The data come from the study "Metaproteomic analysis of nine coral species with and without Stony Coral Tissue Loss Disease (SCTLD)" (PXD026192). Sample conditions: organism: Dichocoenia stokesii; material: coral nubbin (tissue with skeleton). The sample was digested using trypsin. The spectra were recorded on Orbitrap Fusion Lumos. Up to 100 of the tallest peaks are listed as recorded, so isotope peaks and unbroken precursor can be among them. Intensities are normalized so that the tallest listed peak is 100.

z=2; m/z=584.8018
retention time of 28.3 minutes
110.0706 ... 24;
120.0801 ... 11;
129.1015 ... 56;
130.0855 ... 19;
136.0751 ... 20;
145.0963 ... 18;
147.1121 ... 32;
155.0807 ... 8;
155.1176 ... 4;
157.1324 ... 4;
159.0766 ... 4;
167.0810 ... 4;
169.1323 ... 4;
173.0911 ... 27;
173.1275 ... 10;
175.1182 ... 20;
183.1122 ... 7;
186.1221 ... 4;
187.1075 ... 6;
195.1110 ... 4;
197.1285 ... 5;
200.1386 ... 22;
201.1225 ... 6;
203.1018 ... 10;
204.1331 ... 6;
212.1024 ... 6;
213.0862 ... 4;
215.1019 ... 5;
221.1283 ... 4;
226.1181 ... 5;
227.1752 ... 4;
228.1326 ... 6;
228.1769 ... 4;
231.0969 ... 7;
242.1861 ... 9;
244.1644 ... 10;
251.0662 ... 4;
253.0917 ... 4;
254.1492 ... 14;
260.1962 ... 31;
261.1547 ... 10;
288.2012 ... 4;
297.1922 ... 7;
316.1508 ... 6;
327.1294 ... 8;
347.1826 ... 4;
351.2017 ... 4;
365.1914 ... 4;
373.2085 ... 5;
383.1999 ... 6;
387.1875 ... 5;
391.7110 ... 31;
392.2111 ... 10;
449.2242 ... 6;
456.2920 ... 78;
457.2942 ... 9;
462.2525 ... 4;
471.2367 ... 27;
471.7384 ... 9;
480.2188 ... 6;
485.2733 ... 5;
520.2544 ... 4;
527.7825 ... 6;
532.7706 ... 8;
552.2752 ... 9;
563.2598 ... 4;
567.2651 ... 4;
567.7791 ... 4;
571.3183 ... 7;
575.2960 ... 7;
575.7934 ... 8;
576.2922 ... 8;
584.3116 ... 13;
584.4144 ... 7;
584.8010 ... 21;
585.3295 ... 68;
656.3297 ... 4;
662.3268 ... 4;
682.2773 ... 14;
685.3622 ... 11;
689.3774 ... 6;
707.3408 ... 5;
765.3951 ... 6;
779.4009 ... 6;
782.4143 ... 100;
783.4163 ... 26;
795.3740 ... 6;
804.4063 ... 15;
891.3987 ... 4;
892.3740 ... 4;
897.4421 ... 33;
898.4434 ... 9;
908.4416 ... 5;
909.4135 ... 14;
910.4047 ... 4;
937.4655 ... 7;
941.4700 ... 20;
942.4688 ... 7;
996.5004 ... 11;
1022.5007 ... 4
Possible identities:
* NLHDNLSDLK - very high, 99%
Modifications: none
Chemical formula: C49H81N15O18
Error: +0.6 ppm
Cleavages seen: 7 of 9
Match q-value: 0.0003
Fragment ions: y1-H2O = 129.10, y1 = 147.11, y2 = 260.20, y8 2+ = 471.24, imm H = 110.07, a2 = 200.14, precursor 2+ = 584.80, y8 = 941.47, y1-NH3 = 130.09, y7 = 804.41, b8 = 909.41, y8 2+ isotope = 471.74, y2-H2O = 242.19, precursor-H2O 2+ = 575.79, precursor-H2O 2+ isotope = 576.29, y8 isotope = 942.47, y6 = 689.38, b4 = 480.22, internal LSD = 316.15, y9 2+ = 527.78, b2 = 228.13, b6 = 707.34, b3 = 365.19, y4 = 462.25, b3-H2O = 347.18, b9 = 1022.50, b8-NH3 = 892.37, b8-H2O = 891.40